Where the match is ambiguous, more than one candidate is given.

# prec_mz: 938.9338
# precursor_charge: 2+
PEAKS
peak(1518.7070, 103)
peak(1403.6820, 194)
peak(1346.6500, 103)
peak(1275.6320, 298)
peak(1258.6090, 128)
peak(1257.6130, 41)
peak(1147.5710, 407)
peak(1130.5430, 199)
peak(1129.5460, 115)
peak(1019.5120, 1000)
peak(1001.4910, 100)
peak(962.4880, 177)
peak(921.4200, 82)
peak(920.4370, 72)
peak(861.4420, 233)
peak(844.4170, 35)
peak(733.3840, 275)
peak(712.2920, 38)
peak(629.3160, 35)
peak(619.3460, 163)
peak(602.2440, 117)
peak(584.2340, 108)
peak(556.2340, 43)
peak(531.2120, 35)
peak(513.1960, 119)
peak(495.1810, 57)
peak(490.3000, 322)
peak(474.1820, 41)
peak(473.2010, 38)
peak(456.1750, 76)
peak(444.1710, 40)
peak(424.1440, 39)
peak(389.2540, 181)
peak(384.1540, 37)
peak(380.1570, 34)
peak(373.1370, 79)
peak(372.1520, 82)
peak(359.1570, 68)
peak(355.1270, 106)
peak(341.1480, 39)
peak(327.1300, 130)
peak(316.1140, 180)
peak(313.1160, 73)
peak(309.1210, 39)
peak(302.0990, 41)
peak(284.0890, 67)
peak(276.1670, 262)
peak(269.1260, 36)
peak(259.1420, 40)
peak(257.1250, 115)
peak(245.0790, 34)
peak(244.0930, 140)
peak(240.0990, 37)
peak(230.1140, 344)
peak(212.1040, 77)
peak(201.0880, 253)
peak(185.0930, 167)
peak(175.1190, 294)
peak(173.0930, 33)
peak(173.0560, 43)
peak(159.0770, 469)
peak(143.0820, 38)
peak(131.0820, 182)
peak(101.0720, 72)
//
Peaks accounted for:
y1 +R	175.1190
y2 +T	276.1670
y3 +L	389.2540
y4 +T	490.3000
y5 +E	619.3460
y6 +N	733.3840
y7 +Q	861.4420
y8 +T	962.4880
y9 +G	1019.5120
y10 +Q	1147.5710
y11 +Q	1275.6320
y12 +A	1346.6500
y13 +G	1403.6820
y14 +D	1518.7070
b2 +SA	159.0770
b3 +A	230.1140
b4 +E	359.1570
b5 +D	474.1820
b6 +G	531.2120
b7 +A	602.2440
y2-NH3	259.1420
y7-NH3	844.4170
y9-H2O	1001.4910
y10-H2O	1129.5460
y10-NH3	1130.5430
y11-H2O	1257.6130
y11-NH3	1258.6090
y11-H2O++	629.3160
b3-H2O	212.1040
b4-H2O	341.1480
b5-H2O	456.1750
b6-H2O	513.1960
b7-H2O	584.2340
b8-H2O	712.2920
a2	131.0820
internal AA	143.0820
internal DG	173.0560
internal AE-CO	173.0930
internal AE	201.0880
internal NE	244.0930
internal ED	245.0790
internal QQ	257.1250
internal EDG-H2O	284.0890
internal EDG	302.0990
internal AED	316.1140
internal QNE	372.1520
internal AEDG	373.1370
internal TQNE	473.2010
immonium Q	101.0720
Candidates, best first:
1. SAAEDGAQQGTQNETLTR [0.99]
Mods: none; Formula: C73H121N25O33; Theoretical neutral mass: 1875.8559 Da; Mass error: -1.5 ppm; Bond coverage: 16 of 17; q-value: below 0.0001; Species: Neurospora crassa; Precursor neutral mass: 1875.853 Da; Order not fixed by the main ion series: S1-A2

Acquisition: This sample is of Neurospora crassa origin. The sample: strain: FGSC 2489; genotype: wild type; medium: Vogel's salts, pre-grown on 2% sucrose; treatment: cellobiose; dose: 0.5%; time: 2 minute. Peptides were generated by digestion with trypsin. The experiment used Q Exactive as its mass spectrometer.